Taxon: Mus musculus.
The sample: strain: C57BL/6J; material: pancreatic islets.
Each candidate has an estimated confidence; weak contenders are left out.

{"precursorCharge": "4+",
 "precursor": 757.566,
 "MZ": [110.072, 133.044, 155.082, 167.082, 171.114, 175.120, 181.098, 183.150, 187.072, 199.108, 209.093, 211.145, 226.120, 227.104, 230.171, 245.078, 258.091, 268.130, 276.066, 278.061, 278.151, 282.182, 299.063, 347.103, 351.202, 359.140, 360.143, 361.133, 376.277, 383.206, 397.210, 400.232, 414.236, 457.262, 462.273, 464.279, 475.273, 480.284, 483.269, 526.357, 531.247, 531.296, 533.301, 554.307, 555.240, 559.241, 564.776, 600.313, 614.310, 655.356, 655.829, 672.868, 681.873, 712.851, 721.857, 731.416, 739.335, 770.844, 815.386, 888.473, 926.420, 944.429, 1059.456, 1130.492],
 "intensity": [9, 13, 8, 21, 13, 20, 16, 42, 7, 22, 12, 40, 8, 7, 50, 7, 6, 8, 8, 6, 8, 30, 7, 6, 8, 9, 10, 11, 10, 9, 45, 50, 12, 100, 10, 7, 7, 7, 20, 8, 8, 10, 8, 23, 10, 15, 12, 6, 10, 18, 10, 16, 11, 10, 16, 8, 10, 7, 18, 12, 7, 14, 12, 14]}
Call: (+229.16)-SGT(+79.97)PPRPGS(+79.97)VTNMQADEC(+57.02)TAT(+79.97)PQR [moderate]; alternatively (+229.16)-S(+79.97)GTPPRPGS(+79.97)VTNMQADEC(+57.02)TAT(+79.97)PQR [very weak]
Protein match: Serine/arginine repetitive matrix protein 2 (Srrm2, Q8BTI8)
Position in protein: 821-844
Precursor neutral mass: 3026.235 Da
Matched peaks for the first candidate: {"Imm-C(cam)": 133.044, "y1": 175.120, "whole tag": 230.171, "y3-NH3": 383.206, "y3": 400.232, "b3-H3PO4": 457.262, "y4-H3PO4": 483.269, "b4-H3PO4": 554.307, "b3": 555.240, "b9-H3PO4^2+": 564.776, "b10-H3PO4^2+": 614.310, "y6-H3PO4": 655.356, "b12-H3PO4^2+": 721.857, "b12^2+": 770.844, "y7-H3PO4": 815.386, "y8-H3PO4": 944.429, "y9-H3PO4": 1059.456, "y10-H3PO4": 1130.492}